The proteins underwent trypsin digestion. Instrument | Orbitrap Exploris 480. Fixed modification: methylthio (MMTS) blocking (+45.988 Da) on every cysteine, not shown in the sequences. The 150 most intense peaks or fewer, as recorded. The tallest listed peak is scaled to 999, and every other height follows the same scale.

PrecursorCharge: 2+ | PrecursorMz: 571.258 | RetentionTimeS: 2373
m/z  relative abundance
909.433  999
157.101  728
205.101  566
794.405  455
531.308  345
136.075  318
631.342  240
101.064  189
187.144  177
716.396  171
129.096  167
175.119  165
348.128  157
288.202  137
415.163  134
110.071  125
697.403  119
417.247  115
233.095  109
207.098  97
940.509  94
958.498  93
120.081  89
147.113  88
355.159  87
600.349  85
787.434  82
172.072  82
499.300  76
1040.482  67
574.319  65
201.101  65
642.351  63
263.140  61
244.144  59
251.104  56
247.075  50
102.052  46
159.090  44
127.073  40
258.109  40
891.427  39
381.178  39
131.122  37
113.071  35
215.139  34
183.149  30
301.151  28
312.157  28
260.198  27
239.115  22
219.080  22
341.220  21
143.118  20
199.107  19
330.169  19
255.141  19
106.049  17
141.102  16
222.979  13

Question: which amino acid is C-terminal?
R, arginine.

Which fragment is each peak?
175.119: y1 +R; 288.202: y2 +I; 417.247: y3 +E; 631.342: y5 +VD; 794.405: y6 +Y; 909.433: y7 +D; 1040.482: y8 +M; 233.095: b2 +TM; 348.128: b3 +D; 891.427: y7-H2O; 205.101: a2; 219.080: int MD-CO; 247.075: int MD; 263.140: int YV; 136.075: imm Y

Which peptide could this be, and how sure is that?
TMDYVDEIR - 90%

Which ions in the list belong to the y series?
y1, y2, y3, y5, y6, y7 and y8.

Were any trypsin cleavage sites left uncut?
Count: 0.

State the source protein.
Synaptic vesicle membrane protein VAT-1-like (EOD39_12491, A0A444UL21, Acipenser ruthenus), residues 240 to 248 (not unique: other genes encoding it, 2).

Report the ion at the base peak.
m/z 909.433 is due to y7, that is, the last 7 residues (DYVDEIR), charge 1+.